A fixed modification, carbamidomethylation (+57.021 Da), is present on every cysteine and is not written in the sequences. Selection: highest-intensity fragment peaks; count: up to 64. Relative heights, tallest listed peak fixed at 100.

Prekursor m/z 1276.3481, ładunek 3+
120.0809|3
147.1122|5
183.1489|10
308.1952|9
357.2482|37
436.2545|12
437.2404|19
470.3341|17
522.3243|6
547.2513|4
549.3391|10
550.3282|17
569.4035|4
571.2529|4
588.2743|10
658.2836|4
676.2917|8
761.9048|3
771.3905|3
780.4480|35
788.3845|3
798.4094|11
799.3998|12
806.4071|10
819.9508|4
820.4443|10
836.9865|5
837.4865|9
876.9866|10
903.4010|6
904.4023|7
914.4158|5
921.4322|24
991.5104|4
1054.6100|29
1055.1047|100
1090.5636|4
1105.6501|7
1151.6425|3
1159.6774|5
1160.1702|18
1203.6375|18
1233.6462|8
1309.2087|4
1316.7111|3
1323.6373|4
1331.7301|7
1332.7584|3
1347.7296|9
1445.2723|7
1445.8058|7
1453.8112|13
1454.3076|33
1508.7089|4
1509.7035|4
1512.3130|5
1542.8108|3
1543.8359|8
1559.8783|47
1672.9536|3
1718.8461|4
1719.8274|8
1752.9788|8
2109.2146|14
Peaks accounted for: y1 +K (147.1122), y3 +PL (357.2482), y4 +L (470.3341), y5 +V (569.4035), y14 (1559.8783), y14(2+) (780.4480), y15 +I (1672.9536), y15(2+) (836.9865), y19 (2109.2146), y19(2+) (1055.1047), y21(2+) +PL (1160.1702), y25(2+) (1331.7301), y27(2+) +PF (1453.8112), b8 (806.4071), b9 +D (921.4322), b13 (1323.6373), b15 +GQ (1508.7089), b17 +PL (1718.8461), y13-NH3 (1445.8058), y21-NH3(2+) (1151.6425), y27-NH3(2+) (1445.2723), b7-NH3 (676.2917), b8-H2O (788.3845), b9-NH3 (904.4023), internal-PLP (308.1952), internal-QPLP (436.2545), internal-PPLQ[+0.9840] (437.2404), internal-PFGTGQ (588.2743), imm(F) (120.0809), y15(2+) 13C (837.4865), y27(2+) 13C (1454.3076), b15 13C (1509.7035)
Putative peptide: LSSSFGNLDPFGTGQPLPPLQ[+0.9840]IPQQTAQHSIVLPLK (prob. 90%)
Formula: C175H276N44O52 | Calculated monoisotopic mass: 3826.0305 Da | Cleavages seen: 12 of 35 | Protein match: Protein transport protein Sec31A (SEC31A, O94979) | Species: Homo sapiens | Measured neutral mass: 3826.022 Da | Order not shown by the fragments: L1-L8, P10-F11, G12-T13, G14-Q15, P16-L17, P18-Q21, P23-I31, P34-L35

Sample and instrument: The sample is from Homo sapiens. Proteolysis: trypsin. Fragmentation type: HCD.